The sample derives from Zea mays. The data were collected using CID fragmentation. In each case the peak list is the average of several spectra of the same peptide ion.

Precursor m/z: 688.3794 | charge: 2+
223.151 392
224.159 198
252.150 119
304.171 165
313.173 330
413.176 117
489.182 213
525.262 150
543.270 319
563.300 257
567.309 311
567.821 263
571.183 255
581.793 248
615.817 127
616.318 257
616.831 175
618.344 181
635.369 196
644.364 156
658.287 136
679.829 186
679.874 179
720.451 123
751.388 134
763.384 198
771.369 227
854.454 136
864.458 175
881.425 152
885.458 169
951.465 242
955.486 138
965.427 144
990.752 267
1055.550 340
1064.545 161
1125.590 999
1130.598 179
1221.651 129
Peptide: HIAVALLDC(cam)HVK, 99%
PTMs: carbamidomethylation on C9
Molecular formula: C61H102N18O16S
Theoretical neutral mass: 1374.7442 Da
Share of listed intensity explained: 28%
Bonds covered: 4 of 11
Peak labels:
- a2, 223.15
- b3-H2O, 304.17
- y10++, 563.30
- y5, 658.29
- y6, 771.37
- y8, 955.49
- y10, 1125.59
- y11-NH3, 1221.65